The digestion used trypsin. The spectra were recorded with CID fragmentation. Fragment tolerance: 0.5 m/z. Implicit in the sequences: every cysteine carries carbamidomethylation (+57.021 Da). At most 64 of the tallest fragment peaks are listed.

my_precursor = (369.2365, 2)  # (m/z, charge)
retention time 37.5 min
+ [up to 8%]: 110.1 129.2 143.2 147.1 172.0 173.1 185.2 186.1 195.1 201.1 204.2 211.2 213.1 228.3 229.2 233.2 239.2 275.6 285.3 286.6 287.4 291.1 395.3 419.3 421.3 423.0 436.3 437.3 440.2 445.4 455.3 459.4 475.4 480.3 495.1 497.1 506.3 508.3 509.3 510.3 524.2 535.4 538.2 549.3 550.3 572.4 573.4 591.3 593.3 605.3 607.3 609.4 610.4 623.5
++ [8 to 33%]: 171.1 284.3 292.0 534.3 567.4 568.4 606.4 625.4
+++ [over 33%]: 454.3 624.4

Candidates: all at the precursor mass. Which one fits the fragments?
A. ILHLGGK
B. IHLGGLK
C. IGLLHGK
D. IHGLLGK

C, namely IGLLHGK. b and y ions matched: 6 for A, 6 for B, 9 for C and 7 for D.

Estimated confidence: 0.99
Matched peaks: 129.2 (y1-18); 143.2 (a2); 171.1 (b2); 186.1 (y2-18); 204.2 (y2); 284.3 (b3 or y5^2+); 454.3 (y4); 455.3 (y4 isotope); 506.3 (a5); 534.3 (b5); 535.4 (b5 isotope); 549.3 (y5-18); 550.3 (y5-18 isotope); 567.4 (y5); 568.4 (y5 isotope); 591.3 (b6); 606.4 (y6-18); 624.4 (y6); 625.4 (y6 isotope)